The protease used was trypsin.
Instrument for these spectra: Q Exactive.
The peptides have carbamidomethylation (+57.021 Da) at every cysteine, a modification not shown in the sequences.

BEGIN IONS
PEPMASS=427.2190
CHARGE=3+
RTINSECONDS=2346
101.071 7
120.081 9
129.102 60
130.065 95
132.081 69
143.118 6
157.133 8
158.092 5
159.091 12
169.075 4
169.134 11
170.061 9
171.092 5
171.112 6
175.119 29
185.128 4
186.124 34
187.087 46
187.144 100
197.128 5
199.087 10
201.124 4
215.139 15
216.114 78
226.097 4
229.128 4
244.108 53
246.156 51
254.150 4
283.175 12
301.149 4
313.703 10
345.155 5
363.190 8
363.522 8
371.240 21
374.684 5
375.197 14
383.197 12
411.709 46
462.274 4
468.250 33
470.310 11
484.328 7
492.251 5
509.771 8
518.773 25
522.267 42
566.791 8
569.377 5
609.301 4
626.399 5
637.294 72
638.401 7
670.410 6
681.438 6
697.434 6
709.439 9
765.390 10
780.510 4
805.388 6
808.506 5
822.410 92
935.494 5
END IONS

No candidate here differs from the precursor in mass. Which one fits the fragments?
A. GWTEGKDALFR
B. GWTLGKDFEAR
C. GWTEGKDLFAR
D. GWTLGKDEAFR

Choose B, GWTLGKDFEAR.

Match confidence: high, 99%
Ion assignments: y1+ = 175.119; y2+ = 246.156; y3+ = 375.197; y4+ = 522.267; y5+ = 637.294; y6+ = 765.390; y6++ = 383.197; y7+ = 822.410; y7++ = 411.709; y8+ = 935.494; y8++ = 468.250; y9++ = 518.773; b2+ = 244.108; b3+ = 345.155; y1-NH3+ = 158.092; y2-NH3+ = 229.128; y6-NH3++ = 374.684; y7-NH3+ = 805.388; y9-H2O++ = 509.771; b2-H2O+ = 226.097; a2+ = 216.114; LG-CO internal = 143.118; LG internal = 171.112; GK internal = 186.124; TL-CO internal = 187.144; TL-H2O internal = 197.128; TL internal = 215.139; GKD internal = 301.149; immonium F = 120.081; immonium W = 159.091